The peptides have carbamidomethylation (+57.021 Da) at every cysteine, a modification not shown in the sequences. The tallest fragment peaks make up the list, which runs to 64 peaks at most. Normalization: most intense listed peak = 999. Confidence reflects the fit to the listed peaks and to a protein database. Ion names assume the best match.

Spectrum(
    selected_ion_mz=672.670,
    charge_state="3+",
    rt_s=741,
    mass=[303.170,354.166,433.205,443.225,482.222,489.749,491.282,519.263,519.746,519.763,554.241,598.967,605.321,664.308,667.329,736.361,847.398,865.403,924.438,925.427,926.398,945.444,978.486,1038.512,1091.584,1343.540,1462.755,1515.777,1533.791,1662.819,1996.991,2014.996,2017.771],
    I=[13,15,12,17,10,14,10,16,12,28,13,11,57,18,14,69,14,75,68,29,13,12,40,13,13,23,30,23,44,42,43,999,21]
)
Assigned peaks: y7+ = 865.403; y6+ = 736.361; y5+ = 605.321; y13+ = 1533.791; y14+ = 1662.819; y8+ = 978.486; y12+ = 1462.755; b8+ = 925.427; b9++ = 519.763; y13-H2O+ = 1515.777; internal EANK = 443.225; b3+ = 354.166; y7-H2O+ = 847.398; y8++ = 489.749; y9+ = 1091.584; b5+ = 554.241; b9+ = 1038.512; y5++ = 303.170; y7++ = 433.205; y4+ = 491.282
Best candidate: (pyro)-QLEEANKELIEMNDTKK
Probability: 0.99
Molecular formula: C85H142N22O32S
Cleavages seen: 9 of 16
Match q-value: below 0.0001
Species: Akkermansia muciniphila
Observed mass: 2014.988 Da

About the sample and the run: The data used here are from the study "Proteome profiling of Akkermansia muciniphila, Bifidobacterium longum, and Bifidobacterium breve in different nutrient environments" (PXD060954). Sample: Akkermansia muciniphila ATCC BAA-835. Experimental condition: strain: ATCC BAA-835; treatment: monoculture; medium: BHI base medium; material: cell pellet; time: 24 h. Digestion of the proteins employed trypsin. Spectra were acquired on timsTOF Pro.